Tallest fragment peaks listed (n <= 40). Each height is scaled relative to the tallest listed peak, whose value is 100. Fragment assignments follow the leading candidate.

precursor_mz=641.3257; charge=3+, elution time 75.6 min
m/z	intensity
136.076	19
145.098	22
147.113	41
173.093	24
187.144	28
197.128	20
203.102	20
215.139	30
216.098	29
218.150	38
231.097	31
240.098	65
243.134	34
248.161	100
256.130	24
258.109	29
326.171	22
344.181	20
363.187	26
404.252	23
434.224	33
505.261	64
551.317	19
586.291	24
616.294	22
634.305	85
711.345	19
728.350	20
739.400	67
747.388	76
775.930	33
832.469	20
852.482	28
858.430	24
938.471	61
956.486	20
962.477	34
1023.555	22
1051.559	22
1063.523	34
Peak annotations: y1 +K 147.113; y2 +T 248.161; y3 +D 363.187; y4 +A 434.224; y5 +A 505.261; y6 +E 634.305; y7 +L 747.388; y9 +SQ 962.477; y10 +T 1063.523; b2 +AT 173.093; y6-H2O 616.294; b3-H2O 256.130; b7-H2O 728.350; a2 145.098; internal-TL-CO 187.144; internal-TL-H2O 197.128; internal-TT 203.102; internal-TL 215.139; internal-SQ 216.098; internal-TE 231.097; internal-EL 243.134; internal-AAD 258.109; internal-TEL-H2O 326.171; internal-TEL 344.181
Suggested sequence: ATTELETLTSQLEAADTK (confidence 99%)
Modifications: none; Elemental formula: C80H136N20O34; Precursor mass error: +1.3 ppm; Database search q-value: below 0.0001; Order taken from the database: A1-T2, T3-L8, S10-Q11

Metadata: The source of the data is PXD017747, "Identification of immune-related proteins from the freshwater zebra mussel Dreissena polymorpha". Organism of origin: Dreissena polymorpha. Digest: trypsin. Instrument used: Q Exactive HF.